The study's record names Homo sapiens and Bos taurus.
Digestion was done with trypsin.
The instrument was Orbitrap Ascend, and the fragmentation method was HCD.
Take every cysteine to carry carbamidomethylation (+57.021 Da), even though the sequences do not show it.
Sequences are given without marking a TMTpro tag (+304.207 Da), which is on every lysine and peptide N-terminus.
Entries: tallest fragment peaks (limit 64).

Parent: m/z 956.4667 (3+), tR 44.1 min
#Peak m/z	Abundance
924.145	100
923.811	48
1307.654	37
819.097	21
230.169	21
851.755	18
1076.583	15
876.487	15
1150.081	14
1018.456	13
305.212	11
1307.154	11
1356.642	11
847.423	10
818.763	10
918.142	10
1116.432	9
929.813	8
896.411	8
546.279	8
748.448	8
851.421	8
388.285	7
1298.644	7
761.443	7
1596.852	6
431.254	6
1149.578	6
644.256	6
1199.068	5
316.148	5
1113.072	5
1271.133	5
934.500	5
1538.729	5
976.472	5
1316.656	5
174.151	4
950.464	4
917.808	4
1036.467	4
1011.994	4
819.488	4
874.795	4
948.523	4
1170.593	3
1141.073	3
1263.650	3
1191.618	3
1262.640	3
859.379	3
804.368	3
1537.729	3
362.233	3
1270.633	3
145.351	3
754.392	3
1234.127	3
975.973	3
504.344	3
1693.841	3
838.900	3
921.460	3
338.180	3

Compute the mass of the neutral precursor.
Mass (neutral) 2866.378 Da, computed as (m/z − 1.00728) × 3.

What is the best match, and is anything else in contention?
GS(ph)DEEVDGKADGAEAKPAE
Reliability: high, 99%

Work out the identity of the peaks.
924.145 [precursor-H3PO4³⁺ isotope]; 923.811 [precursor-H3PO4³⁺]; 1076.583 [y8]; 876.487 [y12²⁺]; 1018.456 [b7-H3PO4]; 305.212 [tag ion]; 847.423 [b11-H3PO4²⁺]; 1116.432 [b7]; 896.411 [b11²⁺]; 546.279 [b3-H3PO4]; 748.448 [y4]; 431.254 [b2-H3PO4]; 644.256 [b3]; 316.148 [y3]; 976.472 [b14-H3PO4²⁺ isotope]; 950.464 [precursor-H2O³⁺]; 819.488 [y5]; 948.523 [y6]; 1263.650 [y10 isotope]; 1191.618 [y9]; 1262.640 [y10]; 804.368 [b5-H3PO4]; 362.233 [b1]; 754.392 [b9-H3PO4²⁺]; 975.973 [b14-H3PO4²⁺]; 1693.841 [b11-H3PO4]; 838.900 [b10²⁺]

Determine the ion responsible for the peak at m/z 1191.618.
The ion y9 accounts for m/z 1191.618: the last 9 residues (DGAEAKPAE), charge 1+.

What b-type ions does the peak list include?
b1, b3, b7, b10 and b11.

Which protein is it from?
Myosin-9 (MYH9, P35579, Homo sapiens), residues 1942 to 1960.